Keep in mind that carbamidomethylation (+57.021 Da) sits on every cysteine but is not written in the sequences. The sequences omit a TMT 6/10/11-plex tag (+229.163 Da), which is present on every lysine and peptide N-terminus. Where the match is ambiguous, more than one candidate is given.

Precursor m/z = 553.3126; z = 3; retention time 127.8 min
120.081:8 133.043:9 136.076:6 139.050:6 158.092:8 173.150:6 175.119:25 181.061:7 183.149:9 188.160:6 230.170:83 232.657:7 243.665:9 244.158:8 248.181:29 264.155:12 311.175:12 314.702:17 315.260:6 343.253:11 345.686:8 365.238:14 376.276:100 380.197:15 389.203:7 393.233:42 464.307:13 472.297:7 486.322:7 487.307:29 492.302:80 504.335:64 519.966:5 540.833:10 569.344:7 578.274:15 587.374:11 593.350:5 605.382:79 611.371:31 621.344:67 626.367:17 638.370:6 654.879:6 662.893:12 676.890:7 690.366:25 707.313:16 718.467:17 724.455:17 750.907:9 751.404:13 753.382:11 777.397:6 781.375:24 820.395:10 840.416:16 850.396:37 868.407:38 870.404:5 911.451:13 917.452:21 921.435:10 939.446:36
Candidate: IERLPLEGNTMR
Conf.: 0.99
Monoisotopic mass: 1656.9184 Da; Backbone bonds with an ion: 11 of 11; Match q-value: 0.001; Protein: Nidogen-1 (NID1, P14543); Location: 954-965; Taxon: Homo sapiens
Fragment matches:
- y1-NH3+, 158.092
- y1+, 175.119
- tag ion, 230.170
- b3++, 314.702
- a1+, 315.260
- b1+, 343.253
- b2+, 472.297
- b7++, 540.833
- b8++, 569.344
- y5+, 578.274
- b3-NH3+, 611.371
- b9++, 626.367
- b10++, 676.890
- y6+, 707.313
- b4-NH3+, 724.455
- y7+, 820.395
- y8+, 917.452

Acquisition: The sample originates from Homo sapiens. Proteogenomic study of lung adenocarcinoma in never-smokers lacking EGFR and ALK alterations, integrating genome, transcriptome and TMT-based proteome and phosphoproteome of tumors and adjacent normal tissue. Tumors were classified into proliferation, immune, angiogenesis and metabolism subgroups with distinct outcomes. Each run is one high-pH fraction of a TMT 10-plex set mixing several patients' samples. Recorded for this sample: material: lung tissue; clinical group: never-smoker lung adenocarcinoma without EGFR or ALK alteration; extract: tryptic peptides, high-pH reversed-phase fraction, global proteome; fraction: 22. The digest was prepared with trypsin. Instrument and fragmentation method: Q Exactive, HCD.